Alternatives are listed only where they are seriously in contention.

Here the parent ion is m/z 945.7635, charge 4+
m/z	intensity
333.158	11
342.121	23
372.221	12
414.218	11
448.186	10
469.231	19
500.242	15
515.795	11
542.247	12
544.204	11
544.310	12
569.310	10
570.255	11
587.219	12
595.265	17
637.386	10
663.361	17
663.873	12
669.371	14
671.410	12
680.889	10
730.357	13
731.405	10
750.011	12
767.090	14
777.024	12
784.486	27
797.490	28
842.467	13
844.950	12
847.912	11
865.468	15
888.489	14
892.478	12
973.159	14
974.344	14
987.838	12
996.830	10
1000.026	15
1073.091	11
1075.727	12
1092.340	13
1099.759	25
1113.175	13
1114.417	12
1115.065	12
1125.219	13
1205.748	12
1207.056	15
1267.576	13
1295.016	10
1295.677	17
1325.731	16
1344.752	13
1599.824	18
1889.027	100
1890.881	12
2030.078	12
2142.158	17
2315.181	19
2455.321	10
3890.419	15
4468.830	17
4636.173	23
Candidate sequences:
1) LISVNSVSLEGVSHHAAVDILQNAPEDVTLVISQPK (confidence 0.60)
2) something unlisted (confidence 0.40)
Measured neutral mass: 3779.025 Da
Matched peaks:
784.486,y7
2142.158,b21
663.361,y12^2+
1325.731,y12
892.478,b18-17^2+
372.221,y3
671.410,y6
2455.321,b24

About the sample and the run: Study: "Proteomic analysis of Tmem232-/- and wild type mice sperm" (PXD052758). This sample is of Mus musculus origin. Conditions of this sample: material: sperm from caudal epididymis; time: 8 weeks old; multiplexed genotypes: Tmem232 knockout and wild type. The sample was digested using trypsin. Analysis was carried out on timsTOF Pro. These are deconvoluted peaks, so an ion of higher charge, the precursor included, can appear at its 1+ m/z.